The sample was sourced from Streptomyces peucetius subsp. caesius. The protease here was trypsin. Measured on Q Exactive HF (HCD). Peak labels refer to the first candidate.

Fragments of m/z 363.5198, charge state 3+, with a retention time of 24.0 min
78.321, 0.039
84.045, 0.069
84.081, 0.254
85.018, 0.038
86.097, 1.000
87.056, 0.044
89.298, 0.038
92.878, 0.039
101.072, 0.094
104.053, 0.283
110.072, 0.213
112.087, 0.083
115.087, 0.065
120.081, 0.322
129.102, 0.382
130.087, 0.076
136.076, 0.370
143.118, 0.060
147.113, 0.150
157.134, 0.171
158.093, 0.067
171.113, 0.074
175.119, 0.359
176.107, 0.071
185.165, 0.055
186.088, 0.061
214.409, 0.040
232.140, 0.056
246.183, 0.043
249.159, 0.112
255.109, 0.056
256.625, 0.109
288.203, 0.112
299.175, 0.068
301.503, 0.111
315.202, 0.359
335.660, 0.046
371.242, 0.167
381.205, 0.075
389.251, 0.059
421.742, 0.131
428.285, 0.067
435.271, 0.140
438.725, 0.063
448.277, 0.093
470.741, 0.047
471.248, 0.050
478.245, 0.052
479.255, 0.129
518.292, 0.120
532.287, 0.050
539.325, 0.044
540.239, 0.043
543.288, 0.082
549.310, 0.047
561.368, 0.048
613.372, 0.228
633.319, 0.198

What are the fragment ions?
[(86.10, "imm L/I"), (87.06, "imm N"), (104.05, "imm M"), (110.07, "imm H"), (112.09, "imm R-17"), (120.08, "imm F"), (158.09, "y1-17"), (175.12, "y1"), (288.20, "y2"), (421.74, "y6(2+)"), (435.27, "y3"), (470.74, "y7-17(2+)"), (479.26, "y7(2+)"), (532.29, "y4-17"), (540.24, "b4"), (549.31, "y4")]

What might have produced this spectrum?
MDRHNFLR 0.99

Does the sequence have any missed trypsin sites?
Count: 1. Location: after R3.

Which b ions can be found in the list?
b4.

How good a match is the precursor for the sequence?
Since the calculated m/z is 363.5188, the error works out to +2.8 ppm.

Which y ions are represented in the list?
y1, y2, y3, y4, y6 and y7.